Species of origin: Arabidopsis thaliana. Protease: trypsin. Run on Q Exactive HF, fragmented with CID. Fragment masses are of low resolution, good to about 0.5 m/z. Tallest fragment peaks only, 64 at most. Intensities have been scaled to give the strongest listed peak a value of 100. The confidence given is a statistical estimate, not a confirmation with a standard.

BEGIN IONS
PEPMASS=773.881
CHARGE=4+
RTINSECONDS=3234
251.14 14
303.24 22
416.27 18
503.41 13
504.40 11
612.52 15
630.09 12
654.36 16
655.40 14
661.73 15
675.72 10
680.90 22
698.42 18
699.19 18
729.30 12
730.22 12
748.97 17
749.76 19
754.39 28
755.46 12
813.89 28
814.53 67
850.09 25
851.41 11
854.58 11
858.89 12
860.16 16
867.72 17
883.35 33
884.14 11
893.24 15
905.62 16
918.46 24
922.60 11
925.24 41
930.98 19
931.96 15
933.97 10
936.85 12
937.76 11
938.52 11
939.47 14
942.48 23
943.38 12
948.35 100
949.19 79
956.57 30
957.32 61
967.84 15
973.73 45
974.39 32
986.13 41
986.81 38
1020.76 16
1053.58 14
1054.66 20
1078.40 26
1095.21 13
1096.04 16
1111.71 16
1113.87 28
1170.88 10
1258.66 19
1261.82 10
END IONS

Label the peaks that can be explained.
b2 = 251.14, y2 = 303.24, y3 = 416.27, y4 = 503.41, y10²⁺ = 630.09, y5 = 654.36, y11²⁺ = 698.42, b6 = 754.39, b6 iso1 = 755.46, y14²⁺ = 854.58, b7 = 867.72, y15²⁺ = 883.35, b16²⁺ = 918.46, y7 = 925.24, b8 = 938.52, y24³⁺ = 948.35, y16²⁺ = 956.57, b25³⁺ = 973.73, y25³⁺ = 986.13, y17²⁺ = 1020.76, b9 = 1053.58, y8 = 1054.66, y18²⁺ = 1078.40, y9 = 1111.71, y19²⁺ = 1113.87, y10 = 1258.66

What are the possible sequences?
HIEFQVLADKFGNVVHFGERDC[Trioxidation]SIQR (0.85)

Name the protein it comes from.
Biotin carboxylase, chloroplastic (CAC2, O04983), residues 280 to 305; number of other genes with the same peptide: 3.

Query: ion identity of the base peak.
At m/z 948.35 the ion is y24³⁺, which denotes the last 24 residues (EFQVLADKFGNVVHFGERDCSIQR), charge 3+.